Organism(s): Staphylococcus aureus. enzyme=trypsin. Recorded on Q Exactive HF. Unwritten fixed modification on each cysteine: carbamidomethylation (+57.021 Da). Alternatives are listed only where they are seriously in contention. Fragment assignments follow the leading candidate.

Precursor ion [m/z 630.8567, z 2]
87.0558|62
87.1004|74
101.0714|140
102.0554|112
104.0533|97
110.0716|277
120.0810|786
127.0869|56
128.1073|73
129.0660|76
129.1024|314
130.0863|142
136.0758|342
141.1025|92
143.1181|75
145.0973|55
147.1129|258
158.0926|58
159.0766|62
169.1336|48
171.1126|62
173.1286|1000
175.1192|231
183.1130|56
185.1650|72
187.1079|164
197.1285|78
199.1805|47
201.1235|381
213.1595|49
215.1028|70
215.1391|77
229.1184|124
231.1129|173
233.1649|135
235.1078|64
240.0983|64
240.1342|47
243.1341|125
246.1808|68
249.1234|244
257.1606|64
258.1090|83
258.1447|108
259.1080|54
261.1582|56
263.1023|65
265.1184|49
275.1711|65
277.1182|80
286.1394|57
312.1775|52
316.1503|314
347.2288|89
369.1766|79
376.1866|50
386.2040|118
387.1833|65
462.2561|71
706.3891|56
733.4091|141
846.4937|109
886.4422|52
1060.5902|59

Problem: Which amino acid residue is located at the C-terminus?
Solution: Lysine (K).

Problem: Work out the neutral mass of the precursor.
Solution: Multiplying (m/z − 1.00728) by 2 gives a neutral mass of 1259.699 Da.

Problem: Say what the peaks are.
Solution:
173.1286 a2
201.1235 b2
129.1024 y1-H2O
316.1503 b3
147.1129 y1
130.0863 y1-NH3
733.4091 y7
846.4937 y8
347.2288 y3
462.2561 y4
246.1808 y2
1060.5902 y10
286.1394 internal-GLD
183.1130 b2-H2O

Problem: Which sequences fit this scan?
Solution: SIDVLTGLDTVK
Probability correct: 0.99
Runners-up: -

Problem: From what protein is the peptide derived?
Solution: Adenylosuccinate synthetase (purA, P65884), residues 330 to 341.